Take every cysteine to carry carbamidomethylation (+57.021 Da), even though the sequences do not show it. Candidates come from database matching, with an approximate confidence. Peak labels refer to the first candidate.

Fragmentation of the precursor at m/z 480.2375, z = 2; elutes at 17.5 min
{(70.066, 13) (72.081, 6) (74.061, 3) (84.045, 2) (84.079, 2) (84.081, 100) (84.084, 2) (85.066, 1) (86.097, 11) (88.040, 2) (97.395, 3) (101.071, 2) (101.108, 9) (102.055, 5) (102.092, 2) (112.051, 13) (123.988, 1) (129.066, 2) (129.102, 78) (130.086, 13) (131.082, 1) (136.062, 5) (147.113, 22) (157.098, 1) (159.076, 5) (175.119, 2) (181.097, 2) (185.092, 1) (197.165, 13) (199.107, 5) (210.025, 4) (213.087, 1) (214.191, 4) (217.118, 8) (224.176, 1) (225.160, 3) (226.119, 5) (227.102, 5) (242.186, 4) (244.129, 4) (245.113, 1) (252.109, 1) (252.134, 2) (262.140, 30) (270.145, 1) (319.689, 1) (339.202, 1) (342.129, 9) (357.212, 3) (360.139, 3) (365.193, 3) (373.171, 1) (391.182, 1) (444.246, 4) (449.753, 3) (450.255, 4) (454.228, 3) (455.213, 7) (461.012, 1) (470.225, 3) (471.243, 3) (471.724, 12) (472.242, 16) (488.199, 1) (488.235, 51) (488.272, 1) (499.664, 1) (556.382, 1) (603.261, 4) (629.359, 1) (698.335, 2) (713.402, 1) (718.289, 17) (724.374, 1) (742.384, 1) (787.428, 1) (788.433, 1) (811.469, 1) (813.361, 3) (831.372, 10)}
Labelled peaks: y(1) (147.113); y(2) (262.140); y(3) (391.182); y(4) (488.235); y(5) (603.261); y(6) (718.289); y(7) (831.372); b(2) (242.186); b(3) (357.212); b(4) (472.242); b(6) (698.335); b(7) (813.361); y(1)-H2O (129.102); y(1)-NH3 (130.086); y(2)-H2O (244.129); y(2)-NH3 (245.113); y(3)-H2O (373.171); y(4)-H2O (470.225); b(2)-H2O (224.176); b(2)-NH3 (225.160); b(3)-H2O (339.202); b(4)-H2O (454.228); b(4)-NH3 (455.213); a(1) (101.108); a(2) (214.191); a(4) (444.246); precursor-NH3 2+ (471.724); int DP-CO (185.092); int PE-CO (199.107); int DP (213.087); int PE (227.102); int DPE (342.129); imm P (70.066); imm E-H2O (84.045); imm K-NH3 (84.081); imm L/I (86.097); imm D (88.040); imm E (102.055)
Call: KIDDPEDK
ID confidence: secure
Other possibilities: -
Modified residues: none
Molecular formula: C40H66N10O17
Calculated mass: 958.4607 Da
Error: -0.3 ppm
Cleavages seen: 7 of 7
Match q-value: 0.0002
Protein: Calreticulin (PLOB_00030976, A0ABN8MUR4)
Species: Porites lobata
Order taken from the database: none

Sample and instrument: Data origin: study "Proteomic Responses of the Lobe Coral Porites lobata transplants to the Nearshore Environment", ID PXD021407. The biological source of the sample is Porites lobata. The protease used was trypsin. Instrument and fragmentation method: Q Exactive, HCD.